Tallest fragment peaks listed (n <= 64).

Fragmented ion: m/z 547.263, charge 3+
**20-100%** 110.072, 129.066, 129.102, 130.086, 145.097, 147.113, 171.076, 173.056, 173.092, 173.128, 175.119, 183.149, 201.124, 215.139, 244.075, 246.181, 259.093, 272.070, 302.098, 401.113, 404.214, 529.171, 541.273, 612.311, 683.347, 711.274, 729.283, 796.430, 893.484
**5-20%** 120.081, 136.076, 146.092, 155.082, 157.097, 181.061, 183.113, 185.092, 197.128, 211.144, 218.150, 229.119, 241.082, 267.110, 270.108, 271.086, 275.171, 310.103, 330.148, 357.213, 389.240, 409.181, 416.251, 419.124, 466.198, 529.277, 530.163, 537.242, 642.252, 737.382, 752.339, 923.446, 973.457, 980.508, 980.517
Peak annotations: 110.072 [imm. H], 129.066 [int(GA)], 129.102 [y1-H2O], 130.086 [y1-NH3], 147.113 [y1], 157.097 [int(SP-CO)], 183.149 [int(PL-CO)], 185.092 [int(SP)], 201.124 [y2-NH3], 211.144 [int(PL)], 218.150 [y2], 241.082 [int(EE-H2O)], 259.093 [int(EE)], 267.110 [int(HE)], 271.086 [b2-H2O], 272.070 [b2-NH3], 275.171 [y3], 401.113 [b3-NH3], 404.214 [y4], 409.181 [int(AAHE)], 419.124 [int(C(cam)EE)], 529.171 [b4-H2O], 541.273 [y5], 612.311 [y6], 642.252 [b5-H2O], 683.347 [y7], 729.283 [b6-H2O], 796.430 [y8], 893.484 [y9], 980.517 [y10]
Match: QC(cam)EEISPLAAHEGAK
P(correct): 99%
Elemental formula: C68H110N20O25S
Bonds covered: 10 of 14
Observed mass: 1638.767 Da

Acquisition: The study's record names Spodoptera frugiperda and Trichoplusia ni. Sample conditions: strain: Sf21; material: cells; extract: tryptic peptides, high pH reversed-phase prefractionated; method: MaxQuant Andromeda peak list, HCD FTMS. The proteins had been digested by trypsin. The peak lists were processed by MaxQuant, which moves fragments of known charge to their 1+ m/z.